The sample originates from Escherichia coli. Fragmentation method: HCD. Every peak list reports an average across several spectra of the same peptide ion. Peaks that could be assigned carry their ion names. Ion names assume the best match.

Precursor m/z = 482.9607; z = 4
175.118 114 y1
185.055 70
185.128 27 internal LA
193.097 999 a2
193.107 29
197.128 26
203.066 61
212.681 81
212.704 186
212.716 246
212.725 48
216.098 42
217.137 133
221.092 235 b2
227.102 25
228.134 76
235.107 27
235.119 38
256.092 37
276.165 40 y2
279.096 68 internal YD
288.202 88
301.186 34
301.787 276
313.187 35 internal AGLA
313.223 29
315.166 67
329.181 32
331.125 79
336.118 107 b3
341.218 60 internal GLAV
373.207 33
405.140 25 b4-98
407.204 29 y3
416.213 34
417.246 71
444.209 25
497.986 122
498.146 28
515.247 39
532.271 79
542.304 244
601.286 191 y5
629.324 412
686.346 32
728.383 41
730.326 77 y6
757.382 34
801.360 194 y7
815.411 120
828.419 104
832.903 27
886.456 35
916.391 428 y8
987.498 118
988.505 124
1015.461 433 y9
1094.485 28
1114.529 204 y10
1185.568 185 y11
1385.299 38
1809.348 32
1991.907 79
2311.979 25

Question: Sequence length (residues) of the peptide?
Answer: 18 amino acid residues.

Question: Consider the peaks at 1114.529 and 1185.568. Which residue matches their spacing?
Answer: The separation is 71.039, consistent with alanine (A) at residue mass 71.037.

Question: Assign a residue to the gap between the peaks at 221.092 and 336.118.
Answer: The peaks are 115.026 apart, matching aspartate (D) with residue mass 115.027.

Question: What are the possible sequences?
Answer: GYDS(ph)AGLAVVDAEGHMTR, probability 0.99

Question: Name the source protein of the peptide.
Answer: Glutamine--fructose-6-phosphate aminotransferase [isomerizing] (glmS, P17169), residues 28 to 45.

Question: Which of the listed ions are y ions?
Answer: y1, y2, y3, y5, y6, y7, y8, y9, y10 and y11.

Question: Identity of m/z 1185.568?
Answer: m/z: 1185.568 | Ion: y11 | Description: the last 11 residues (AVVDAEGHMTR), charge 1+

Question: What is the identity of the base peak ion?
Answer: m/z 193.097 represents a2, namely the first 2 residues (GY), charge 1+, minus CO.